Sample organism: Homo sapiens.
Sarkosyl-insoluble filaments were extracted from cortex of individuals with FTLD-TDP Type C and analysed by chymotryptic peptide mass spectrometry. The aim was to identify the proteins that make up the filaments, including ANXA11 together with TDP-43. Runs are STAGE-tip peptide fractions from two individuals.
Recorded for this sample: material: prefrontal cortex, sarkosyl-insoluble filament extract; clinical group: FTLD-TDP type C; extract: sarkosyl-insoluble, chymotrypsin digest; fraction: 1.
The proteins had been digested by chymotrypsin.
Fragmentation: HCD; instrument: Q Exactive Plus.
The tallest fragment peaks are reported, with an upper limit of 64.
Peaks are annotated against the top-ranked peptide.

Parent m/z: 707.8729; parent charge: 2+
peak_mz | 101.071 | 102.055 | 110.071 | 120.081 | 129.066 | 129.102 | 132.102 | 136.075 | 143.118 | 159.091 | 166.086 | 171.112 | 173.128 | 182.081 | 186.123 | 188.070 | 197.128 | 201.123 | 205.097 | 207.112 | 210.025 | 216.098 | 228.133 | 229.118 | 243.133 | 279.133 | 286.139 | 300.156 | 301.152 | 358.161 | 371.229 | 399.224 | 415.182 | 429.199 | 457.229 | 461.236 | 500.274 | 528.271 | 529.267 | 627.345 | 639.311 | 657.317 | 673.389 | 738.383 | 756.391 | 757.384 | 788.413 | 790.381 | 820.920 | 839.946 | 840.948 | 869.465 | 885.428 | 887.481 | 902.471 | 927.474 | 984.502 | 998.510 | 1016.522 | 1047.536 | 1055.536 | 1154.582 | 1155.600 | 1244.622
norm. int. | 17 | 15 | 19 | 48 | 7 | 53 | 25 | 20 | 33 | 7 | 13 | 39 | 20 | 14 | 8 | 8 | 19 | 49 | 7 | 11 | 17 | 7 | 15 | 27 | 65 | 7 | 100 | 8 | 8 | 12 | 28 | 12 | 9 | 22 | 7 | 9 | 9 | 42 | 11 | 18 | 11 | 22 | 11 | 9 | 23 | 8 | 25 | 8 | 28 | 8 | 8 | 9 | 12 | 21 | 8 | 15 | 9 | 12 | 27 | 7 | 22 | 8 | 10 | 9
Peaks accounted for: 132.10 -> y1; 673.39 -> y6; 788.41 -> y7; 887.48 -> y8; 1016.52 -> y9; 171.11 -> b2; 286.14 -> b3; 399.22 -> b4; 528.27 -> b5; 927.47 -> b9; 1055.54 -> b10; 243.13 -> y2-18; 869.47 -> y8-18; 998.51 -> y9-18; 143.12 -> a2; 371.23 -> a4; 500.27 -> a5; 186.12 -> GK internal; 201.12 -> DI-28 internal; 228.13 -> QV internal; 229.12 -> DI internal; 300.16 -> ADI internal; 301.15 -> DGK internal; 358.16 -> DIE internal; 429.20 -> ADIE internal; 457.23 -> DIEV internal; 101.07 -> immonium Q; 102.06 -> immonium E
Suggested sequence: VADIEVDGKQVEL (confidence 99%)
PTMs: none | Theoretical neutral mass: 1413.7351 Da | Matched intensity: 57% | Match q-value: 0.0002 | Residues whose order the peaks leave open: V1-A2, G8-K9, V11-E12